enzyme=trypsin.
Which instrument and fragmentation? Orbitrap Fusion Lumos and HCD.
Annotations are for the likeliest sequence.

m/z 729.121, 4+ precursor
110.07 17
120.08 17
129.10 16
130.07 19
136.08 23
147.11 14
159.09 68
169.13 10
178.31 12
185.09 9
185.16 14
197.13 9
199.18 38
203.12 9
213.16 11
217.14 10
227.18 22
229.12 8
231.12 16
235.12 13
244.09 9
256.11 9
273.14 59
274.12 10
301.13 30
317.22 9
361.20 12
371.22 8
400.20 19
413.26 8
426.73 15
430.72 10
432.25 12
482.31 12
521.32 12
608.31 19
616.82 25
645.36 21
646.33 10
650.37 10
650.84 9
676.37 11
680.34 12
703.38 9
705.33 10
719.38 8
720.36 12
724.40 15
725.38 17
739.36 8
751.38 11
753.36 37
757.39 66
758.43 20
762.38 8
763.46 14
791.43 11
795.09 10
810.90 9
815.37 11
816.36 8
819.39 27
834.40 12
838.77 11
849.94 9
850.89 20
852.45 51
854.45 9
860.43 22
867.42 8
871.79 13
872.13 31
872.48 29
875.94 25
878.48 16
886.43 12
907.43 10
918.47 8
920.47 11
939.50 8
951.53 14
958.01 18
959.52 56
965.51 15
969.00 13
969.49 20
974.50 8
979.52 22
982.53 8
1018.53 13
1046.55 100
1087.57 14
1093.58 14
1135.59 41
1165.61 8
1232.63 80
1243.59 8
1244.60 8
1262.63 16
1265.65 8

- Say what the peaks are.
  147.11 y1+ +K
521.32 y4+ +AFR
650.37 y5+ +E
878.48 y7+ +DL
979.52 y8+ +T
849.94 y14++
918.47 y15++ +H
969.00 y16++ +T
646.33 y16+++
1018.53 y17++ +V
1135.59 y19++ +PH
757.39 y19+++
795.09 y20+++ +I
838.77 y21+++ +M
871.79 y22+++ +V
301.13 b2+ +NW
400.20 b3+ +V
608.31 b10++
739.36 b12++ +FD
129.10 y1-H2O+
860.43 b7-H2O+
430.72 b7-H2O++
273.14 a2+
110.07 H immonium
120.08 F immonium
159.09 W immonium
872.13 y22+++ isotope
969.49 y16++ isotope

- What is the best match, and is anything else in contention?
  NWVMIPHVTHFDKTDITDLEAFRK
P(correct): 90%

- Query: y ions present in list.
  y1, y4, y5, y7, y8, y14, y15, y16, y17, y19, y20, y21 and y22.

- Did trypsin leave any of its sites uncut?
  2, namely after K13 and R23.

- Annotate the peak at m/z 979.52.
  The signal at m/z 979.52 is annotated y8+: the last 8 residues (TDLEAFRK), charge 1+.